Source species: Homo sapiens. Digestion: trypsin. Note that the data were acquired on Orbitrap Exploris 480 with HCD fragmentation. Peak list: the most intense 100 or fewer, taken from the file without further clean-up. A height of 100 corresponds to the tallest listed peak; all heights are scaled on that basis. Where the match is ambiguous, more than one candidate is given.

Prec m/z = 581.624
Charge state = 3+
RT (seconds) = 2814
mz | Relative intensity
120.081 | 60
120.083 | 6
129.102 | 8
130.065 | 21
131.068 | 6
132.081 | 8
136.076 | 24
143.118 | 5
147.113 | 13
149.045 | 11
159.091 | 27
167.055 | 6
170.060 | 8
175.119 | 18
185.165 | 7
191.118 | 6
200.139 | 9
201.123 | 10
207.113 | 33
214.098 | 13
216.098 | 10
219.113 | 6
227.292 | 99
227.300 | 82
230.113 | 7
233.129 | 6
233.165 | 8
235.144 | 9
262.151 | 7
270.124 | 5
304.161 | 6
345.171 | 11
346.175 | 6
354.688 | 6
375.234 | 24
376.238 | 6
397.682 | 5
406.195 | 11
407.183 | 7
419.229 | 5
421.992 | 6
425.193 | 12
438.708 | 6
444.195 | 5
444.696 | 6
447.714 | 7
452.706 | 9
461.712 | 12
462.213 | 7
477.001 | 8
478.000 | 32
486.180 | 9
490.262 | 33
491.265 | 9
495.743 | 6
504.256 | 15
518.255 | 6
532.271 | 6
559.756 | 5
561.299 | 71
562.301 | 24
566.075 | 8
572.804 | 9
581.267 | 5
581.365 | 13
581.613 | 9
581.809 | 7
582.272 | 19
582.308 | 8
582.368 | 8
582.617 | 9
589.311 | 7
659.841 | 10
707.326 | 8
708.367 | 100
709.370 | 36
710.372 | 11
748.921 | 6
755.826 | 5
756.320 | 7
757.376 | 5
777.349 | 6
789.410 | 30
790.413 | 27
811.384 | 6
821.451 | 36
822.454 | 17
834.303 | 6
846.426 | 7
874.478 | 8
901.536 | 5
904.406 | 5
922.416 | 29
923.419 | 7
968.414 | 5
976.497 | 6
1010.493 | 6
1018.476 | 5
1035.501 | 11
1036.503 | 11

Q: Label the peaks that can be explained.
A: 175.119 [y1 +R], 262.151 [y2 +S], 375.234 [y3 +L], 490.262 [y4 +D], 561.299 [y5 +A], 708.367 [y6 +F], 354.688 [y6 2+], 821.451 [y7 +L], 659.841 [y12 2+], 425.193 [b3 +WTH], 707.326 [b6 +PGQ], 397.682 [b7 2+ +S], 922.416 [b8 +Q], 461.712 [b8 2+], 1035.501 [b9 +L], 518.255 [b9 2+], 270.124 [b2-H2O], 407.183 [b3-H2O], 904.406 [b8-H2O], 452.706 [b8-H2O 2+], 1018.476 [b9-NH3], 120.081 [imm. F], 159.091 [imm. W], 376.238 [y3 iso1], 462.213 [b8 2+ iso1], 491.265 [y4 iso1], 562.301 [y5 iso1], 709.370 [y6 iso1], 710.372 [y6 iso2], 822.454 [y7 iso1], 923.419 [b8 iso1], 1036.503 [b9 iso1]

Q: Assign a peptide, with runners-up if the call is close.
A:
- WTHPGQSQLFADLSR (near certain, 99%)

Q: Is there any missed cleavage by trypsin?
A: None present.

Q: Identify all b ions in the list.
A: b3, b6, b7, b8 and b9.

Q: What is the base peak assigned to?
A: m/z 708.367: y6, the last 6 residues (FADLSR), charge 1+.